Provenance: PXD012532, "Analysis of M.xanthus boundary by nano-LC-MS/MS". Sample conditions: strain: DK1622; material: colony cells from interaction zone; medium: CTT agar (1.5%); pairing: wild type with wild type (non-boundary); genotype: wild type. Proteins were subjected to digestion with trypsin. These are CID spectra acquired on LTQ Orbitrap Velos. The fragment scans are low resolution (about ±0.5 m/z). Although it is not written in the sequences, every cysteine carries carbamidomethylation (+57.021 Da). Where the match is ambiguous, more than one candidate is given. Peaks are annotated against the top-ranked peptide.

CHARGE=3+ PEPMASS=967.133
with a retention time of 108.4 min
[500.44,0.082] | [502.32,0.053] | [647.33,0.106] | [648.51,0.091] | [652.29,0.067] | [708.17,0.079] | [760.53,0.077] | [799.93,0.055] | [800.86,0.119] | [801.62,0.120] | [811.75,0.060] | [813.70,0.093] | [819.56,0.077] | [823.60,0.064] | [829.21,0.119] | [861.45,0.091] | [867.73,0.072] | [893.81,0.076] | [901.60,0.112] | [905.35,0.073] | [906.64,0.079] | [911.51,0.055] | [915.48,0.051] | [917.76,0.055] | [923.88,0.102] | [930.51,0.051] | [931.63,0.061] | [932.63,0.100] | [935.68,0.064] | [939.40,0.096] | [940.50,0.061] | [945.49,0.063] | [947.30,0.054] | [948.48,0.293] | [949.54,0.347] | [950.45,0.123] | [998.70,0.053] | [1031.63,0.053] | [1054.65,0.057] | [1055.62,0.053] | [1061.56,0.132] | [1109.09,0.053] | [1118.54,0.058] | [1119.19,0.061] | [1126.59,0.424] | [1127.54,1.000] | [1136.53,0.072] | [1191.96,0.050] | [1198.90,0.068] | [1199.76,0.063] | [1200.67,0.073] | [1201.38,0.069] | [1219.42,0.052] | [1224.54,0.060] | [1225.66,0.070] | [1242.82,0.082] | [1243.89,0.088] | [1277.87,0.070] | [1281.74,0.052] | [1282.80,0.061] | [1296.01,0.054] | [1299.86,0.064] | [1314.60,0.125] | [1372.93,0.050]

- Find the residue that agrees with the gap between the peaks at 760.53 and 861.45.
  The spacing of 100.92 matches threonine (T), whose residue mass is 101.05.

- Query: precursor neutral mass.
  That works out to 2898.377 Da: (m/z − 1.00728) × 3.

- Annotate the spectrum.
  500.44 -> y4, 647.33 -> y5, 760.53 -> y6, 800.86 -> y13++ or b21+++, 861.45 -> y7, 915.48 -> y15++, 930.51 -> y8-H2O, 939.40 -> b9-H2O, 940.50 -> b9-H2O 13C, 948.48 -> y8, 1061.56 -> y9, 1126.59 -> y19++, 1200.67 -> b21++

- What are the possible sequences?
  EGFEGKPPDLNDWTDHLSTLFPEVR [very strong]